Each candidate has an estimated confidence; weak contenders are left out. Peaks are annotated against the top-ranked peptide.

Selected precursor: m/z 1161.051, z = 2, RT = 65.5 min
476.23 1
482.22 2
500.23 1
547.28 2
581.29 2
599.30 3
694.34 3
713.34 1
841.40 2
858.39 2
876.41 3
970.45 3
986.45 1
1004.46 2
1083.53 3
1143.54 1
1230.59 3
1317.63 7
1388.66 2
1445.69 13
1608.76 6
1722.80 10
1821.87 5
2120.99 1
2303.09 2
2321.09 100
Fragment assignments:
mz,ion
476.23,y4
547.28,y5 +A
694.34,y6 +F
841.40,y7 +F
970.45,y8 +E
1083.53,y9 +I
1230.59,y10 +F
1317.63,y11 +S
1388.66,y12 +A
1445.69,y13 +G
1608.76,y14 +Y
1722.80,y15 +N
1821.87,y16 +V
2120.99,y19 +LGE
500.23,b5
599.30,b6 +V
713.34,b7 +N
876.41,b8 +Y
1004.46,b10 +GA
482.22,b5-H2O
581.29,b6-H2O
858.39,b8-H2O
986.45,b10-H2O
2321.09,precursor
Top hit: EALGEVNYGASFIEFFAEEAK, probability 99%
PTMs: none; Formula: C107H153N23O35; Monoisotopic mass: 2320.0899 Da; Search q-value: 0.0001; Order taken from the database: E1-A2, L3-E5, E18-K21

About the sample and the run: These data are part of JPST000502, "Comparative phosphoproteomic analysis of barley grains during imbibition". Conditions of this sample: organism: Hordeum vulgare; strain: Golden Promise; material: embryo; extract: phosphopeptide enrichment (HAMMOC, titania). The digesting enzyme was trypsin. MS instrument: TripleTOF 5600.